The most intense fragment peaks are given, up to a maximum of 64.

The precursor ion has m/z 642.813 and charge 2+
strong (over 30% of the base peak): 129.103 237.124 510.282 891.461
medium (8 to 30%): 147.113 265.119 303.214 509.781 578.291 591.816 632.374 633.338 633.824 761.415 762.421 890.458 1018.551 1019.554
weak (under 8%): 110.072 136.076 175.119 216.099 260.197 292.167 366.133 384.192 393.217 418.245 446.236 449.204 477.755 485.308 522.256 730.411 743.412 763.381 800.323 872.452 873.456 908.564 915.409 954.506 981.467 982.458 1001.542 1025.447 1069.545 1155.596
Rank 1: NTDSHSASPQLK
Est. probability: 0.90
Close rivals: nothing close
PTMs: none
Molecular formula: C52H85N17O21
Share of listed intensity explained: 28%
Backbone bonds with an ion: 6 of 11
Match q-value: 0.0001
Protein match: DNA topoisomerase 2-binding protein 1 (Topbp1, Q6ZQF0)
Protein positions: 883-894
Order not shown by the fragments: N1-T2, S4-H5, S6-S8, P9-Q10
Ions assigned: 147.113 (y1), 260.197 (y2), 485.308 (y4), 730.411 (y7), 954.506 (y9), 477.755 (y9(2+)), 1069.545 (y10), 216.099 (b2), 800.323 (b8), 1025.447 (b10), 129.103 (y1-18), 110.072 (Imm-H)

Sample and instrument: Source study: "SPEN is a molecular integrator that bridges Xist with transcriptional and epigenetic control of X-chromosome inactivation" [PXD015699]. The analysed material came from Mus musculus. The study asks how the Xist-binding protein SPEN mediates gene silencing during X-chromosome loss of activity in mouse embryos and embryonic stem cells. Proteomics after GFP-trap pull-down from nuclear extracts was used to identify protein partners of SPEN's SPOC domain. Nuclear extracts from 50 million cells, sonication and Benzonase digestion, overnight GFP-trap magnetic agarose immunoprecipitation, five washes. Conditions of this sample: material: nuclear extract; extract: GFP-trap immunoprecipitate. Enzyme: trypsin. Instrument: Q Exactive HF-X, HCD.